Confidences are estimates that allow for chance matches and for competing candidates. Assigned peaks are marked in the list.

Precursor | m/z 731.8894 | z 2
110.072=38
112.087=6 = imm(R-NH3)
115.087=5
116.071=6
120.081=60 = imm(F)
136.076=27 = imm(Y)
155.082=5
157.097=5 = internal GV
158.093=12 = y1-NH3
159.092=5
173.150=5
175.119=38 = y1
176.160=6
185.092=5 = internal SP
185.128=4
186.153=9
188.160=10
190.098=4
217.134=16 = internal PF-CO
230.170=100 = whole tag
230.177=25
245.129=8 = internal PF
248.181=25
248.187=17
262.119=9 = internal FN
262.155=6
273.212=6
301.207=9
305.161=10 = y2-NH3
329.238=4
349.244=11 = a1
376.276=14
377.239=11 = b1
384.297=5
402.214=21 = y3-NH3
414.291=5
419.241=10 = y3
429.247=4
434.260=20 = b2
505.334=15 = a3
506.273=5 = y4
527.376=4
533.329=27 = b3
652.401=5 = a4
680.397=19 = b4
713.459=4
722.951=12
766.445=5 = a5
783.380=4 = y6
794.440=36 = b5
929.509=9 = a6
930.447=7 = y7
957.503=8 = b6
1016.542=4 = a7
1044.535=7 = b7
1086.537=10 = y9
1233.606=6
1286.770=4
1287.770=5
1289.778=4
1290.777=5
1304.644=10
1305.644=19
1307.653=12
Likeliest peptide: [TMT6plex]-FGVFNYSPFR
Assignment confidence: 0.99
Modified residues: a TMT 6/10/11-plex tag on the N-terminus | Formula: C69[13C]4H100N15[15N]O16 | Calculated monoisotopic mass: 1461.7608 Da | Error: +2.4 ppm | Backbone bonds with an ion: 8 of 9 | Protein's organism: Homo sapiens | Order not shown by the fragments: P8-F9

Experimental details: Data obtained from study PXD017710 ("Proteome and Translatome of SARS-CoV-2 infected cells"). Origin (species): Homo sapiens. Sample details: run type: fraction series; material: cells; fraction: 8. The peptides result from digestion with trypsin. Instrument = Q Exactive HF; fragmentation = HCD.